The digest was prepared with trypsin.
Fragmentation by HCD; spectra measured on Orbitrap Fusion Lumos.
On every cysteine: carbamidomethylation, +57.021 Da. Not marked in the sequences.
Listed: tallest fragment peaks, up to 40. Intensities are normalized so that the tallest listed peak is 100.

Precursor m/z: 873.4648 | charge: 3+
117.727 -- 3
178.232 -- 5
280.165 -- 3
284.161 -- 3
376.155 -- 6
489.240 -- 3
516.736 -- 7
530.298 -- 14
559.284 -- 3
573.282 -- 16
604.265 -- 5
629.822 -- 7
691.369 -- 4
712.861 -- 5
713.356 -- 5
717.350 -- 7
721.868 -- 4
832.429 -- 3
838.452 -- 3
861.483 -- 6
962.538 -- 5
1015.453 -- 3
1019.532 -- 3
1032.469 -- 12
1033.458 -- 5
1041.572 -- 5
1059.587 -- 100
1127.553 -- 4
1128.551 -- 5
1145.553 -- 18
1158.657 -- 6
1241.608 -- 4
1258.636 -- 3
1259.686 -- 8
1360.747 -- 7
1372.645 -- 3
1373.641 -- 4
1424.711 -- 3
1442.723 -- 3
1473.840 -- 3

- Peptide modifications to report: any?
  Yes, the peptide is modified: oxidation on M3.

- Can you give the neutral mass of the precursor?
  2617.373 Da, calculated as (m/z − 1.00728) × 3.

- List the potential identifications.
  LDM[Oxidation]LDLSNNLLTTVPTGLWTSLGK [0.99]

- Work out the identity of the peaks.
  b3 (376.155) | b4 (489.240) | y10 2+ (530.298) | b5 (604.265) | b6 (717.350) | y8 (861.483) | y9 (962.538) | b9-NH3 (1015.453) | b9 (1032.469) | y10-H2O (1041.572) | y10 (1059.587) | b10-H2O (1127.553) | b10 (1145.553) | y11 (1158.657) | b11-NH3 (1241.608) | b11 (1258.636) | y13 (1360.747) | b13-H2O (1442.723) | y14 (1473.840)

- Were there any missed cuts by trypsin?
  Missed cleavages: none.